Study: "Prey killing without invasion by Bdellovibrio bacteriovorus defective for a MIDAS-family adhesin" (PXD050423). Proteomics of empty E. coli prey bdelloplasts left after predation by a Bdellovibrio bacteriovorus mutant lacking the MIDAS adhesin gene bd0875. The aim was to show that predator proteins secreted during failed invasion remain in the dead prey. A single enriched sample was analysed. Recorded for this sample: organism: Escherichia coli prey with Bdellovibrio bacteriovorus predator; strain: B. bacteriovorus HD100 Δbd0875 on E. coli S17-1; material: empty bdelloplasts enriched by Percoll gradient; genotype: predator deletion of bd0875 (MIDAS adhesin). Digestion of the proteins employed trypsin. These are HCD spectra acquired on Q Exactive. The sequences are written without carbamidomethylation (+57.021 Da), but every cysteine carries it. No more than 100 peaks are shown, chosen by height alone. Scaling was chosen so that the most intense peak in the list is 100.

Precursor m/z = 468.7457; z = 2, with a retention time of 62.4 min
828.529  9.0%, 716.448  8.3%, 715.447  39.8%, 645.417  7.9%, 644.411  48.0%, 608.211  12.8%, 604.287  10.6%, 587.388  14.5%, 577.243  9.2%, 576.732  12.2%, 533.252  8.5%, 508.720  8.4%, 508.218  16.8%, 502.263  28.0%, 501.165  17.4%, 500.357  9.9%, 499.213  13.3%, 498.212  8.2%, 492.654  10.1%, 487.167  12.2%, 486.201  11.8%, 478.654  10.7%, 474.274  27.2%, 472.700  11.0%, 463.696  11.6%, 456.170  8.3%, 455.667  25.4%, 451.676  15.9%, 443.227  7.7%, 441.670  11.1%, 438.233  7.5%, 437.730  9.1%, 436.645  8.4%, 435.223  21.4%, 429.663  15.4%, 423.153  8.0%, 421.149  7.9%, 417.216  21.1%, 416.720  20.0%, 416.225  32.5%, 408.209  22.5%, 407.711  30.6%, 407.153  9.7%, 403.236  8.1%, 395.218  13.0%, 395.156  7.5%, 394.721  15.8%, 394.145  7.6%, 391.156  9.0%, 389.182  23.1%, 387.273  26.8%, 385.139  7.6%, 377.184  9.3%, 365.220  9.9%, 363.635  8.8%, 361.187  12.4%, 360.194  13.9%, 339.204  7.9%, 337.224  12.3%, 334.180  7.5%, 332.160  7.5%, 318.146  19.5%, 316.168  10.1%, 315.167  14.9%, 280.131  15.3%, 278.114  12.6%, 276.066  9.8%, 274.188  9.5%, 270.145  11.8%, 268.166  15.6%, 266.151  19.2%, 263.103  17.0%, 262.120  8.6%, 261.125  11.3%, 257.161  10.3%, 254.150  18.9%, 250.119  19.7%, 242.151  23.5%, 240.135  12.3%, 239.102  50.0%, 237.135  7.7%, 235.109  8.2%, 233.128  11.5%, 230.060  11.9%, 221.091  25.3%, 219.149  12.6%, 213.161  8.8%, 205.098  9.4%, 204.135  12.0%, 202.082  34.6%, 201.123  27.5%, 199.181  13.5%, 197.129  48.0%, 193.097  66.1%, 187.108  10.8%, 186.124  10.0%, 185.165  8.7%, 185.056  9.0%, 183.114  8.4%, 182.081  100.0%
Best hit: YGLPAPVGY, probability 99%
Modifications: none
Chemical formula: C46H65N9O12
Theoretical neutral mass: 935.4753 Da
Mass error: +1.7 ppm
Matched intensity: 21%
Cleavages seen: 5 of 8
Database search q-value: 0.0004
Precursor neutral mass: 935.477 Da
Order taken from the database: Y1-G2, P4-A5, P6-V7
Peak assignments: 182.081 (y1) | 193.097 (a2) | 221.091 (b2) | 239.102 (y2) | 334.180 (b3) | 417.216 (y4-H2O) | 435.223 (y4) | 474.274 (a5) | 502.263 (b5)